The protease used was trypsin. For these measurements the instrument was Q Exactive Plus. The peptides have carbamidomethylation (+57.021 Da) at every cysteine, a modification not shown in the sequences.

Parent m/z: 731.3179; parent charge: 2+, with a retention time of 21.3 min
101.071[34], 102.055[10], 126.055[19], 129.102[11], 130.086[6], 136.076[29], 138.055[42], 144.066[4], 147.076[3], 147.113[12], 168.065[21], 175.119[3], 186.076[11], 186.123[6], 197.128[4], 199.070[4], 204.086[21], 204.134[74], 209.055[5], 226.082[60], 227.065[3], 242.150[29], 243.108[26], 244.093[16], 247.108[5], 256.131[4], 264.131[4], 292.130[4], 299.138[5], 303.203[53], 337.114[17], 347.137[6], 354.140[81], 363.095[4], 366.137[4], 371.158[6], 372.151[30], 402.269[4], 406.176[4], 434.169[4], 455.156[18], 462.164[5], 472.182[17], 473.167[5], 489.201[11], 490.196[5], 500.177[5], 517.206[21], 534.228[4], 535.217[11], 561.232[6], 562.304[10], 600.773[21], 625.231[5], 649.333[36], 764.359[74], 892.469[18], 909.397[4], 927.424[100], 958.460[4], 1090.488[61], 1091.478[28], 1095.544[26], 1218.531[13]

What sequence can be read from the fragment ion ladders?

Precursor: m/z 731.3179; charge: 2+; neutral mass: 1460.621 Da.

The y ladder begins at 19.018 (water plus a proton) and is read from the C-terminus:
y1 147.113: +128.095 = K
y2 204.134: +57.021 = G
y3 303.203: +99.069 = V
y4 402.269: +99.066 = V
y5 562.304: +160.035 = C(+57.02)
y6 649.333: +87.029 = S
y7 764.359: +115.026 = D
y8 927.424: +163.065 = Y
y9 1090.488: +163.064 = Y
Spacing between the final y ion and MH+: 371.14 = residues not identified by this step

b series from the N-terminal end, starting value H+ (1.007):
b2 244.093: +243.086 = a gap (could be D + Q, or E + N, or G + W, in either order)
b3 372.151: +128.058 = Q
b4 535.217: +163.066 = Y

Putting the steps together: {243.086}QYYDSCVVGK. This is not a full sequence.

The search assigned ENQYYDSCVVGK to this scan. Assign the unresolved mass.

EN weighs 243.086, for the gap of 243.086.
Total: 1460.624 Da calculated, 1460.621 Da from the precursor.

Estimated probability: 99%
Ions assigned: 101.071: Imm-Q; 102.055: a(1); 129.102: y(1)-H2O; 130.086: y(1)-NH3; 136.076: Imm-Y; 147.113: y(1); 186.123: y(2)-H2O; 204.134: y(2); 226.082: b(2)-H2O; 227.065: b(2)-NH3; 243.108: int. NQ; 244.093: b(2); 292.130: int. QY; 303.203: y(3); 347.137: int. SCV; 354.140: b(3)-H2O; 363.095: int. DSC; 372.151: b(3); 402.269: y(4); 462.164: int. DSCV; 517.206: b(4)-H2O; 535.217: b(4); 562.304: y(5); 600.773: y(10)-H2O 2+; 649.333: y(6); 764.359: y(7); 927.424: y(8); 1090.488: y(9)